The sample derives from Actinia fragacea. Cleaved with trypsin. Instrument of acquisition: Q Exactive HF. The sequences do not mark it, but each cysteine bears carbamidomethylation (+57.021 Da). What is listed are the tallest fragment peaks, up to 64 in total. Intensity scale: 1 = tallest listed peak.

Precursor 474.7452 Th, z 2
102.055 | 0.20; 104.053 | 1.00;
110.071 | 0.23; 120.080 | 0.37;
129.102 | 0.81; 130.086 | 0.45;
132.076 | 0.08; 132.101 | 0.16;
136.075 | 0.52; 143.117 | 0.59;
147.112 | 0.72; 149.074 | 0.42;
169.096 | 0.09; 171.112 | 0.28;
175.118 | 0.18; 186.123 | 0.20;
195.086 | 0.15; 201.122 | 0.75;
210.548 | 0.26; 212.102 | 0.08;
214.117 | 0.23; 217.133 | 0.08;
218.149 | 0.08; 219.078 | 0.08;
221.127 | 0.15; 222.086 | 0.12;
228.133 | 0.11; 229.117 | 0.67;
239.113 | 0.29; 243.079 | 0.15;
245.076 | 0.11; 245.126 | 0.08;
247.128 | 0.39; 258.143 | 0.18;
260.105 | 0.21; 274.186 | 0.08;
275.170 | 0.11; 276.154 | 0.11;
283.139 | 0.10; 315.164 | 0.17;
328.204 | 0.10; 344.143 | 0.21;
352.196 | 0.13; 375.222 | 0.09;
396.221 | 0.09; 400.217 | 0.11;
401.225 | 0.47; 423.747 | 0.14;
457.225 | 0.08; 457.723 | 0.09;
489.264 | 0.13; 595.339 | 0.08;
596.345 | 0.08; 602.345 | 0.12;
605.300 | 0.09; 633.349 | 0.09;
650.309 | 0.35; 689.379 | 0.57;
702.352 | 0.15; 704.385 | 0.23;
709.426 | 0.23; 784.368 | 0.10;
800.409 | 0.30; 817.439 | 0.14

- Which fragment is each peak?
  {"y1 +K": 147.112, "y2 +E": 276.154, "y3 +V": 375.222, "y4 +N": 489.264, "y5 +L": 602.345, "y6 +S": 689.379, "y7 +Q": 817.439, "b2 +MQ": 260.105, "y1-H2O": 129.102, "y1-NH3": 130.086, "y2-H2O": 258.143, "y7-NH3": 800.409, "y7-H2O(2+)": 400.217, "b2-NH3": 243.079, "b7-H2O": 784.368, "int SLN": 315.164, "immonium E": 102.055, "immonium M": 104.053}

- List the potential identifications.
  MQSLNVEK
Posterior probability: 99%

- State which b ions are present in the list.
  b2.

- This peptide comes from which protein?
  serine--tRNA ligase (LOC116300296, A0A6P8IA72, Actinia tenebrosa), residues 503 to 510.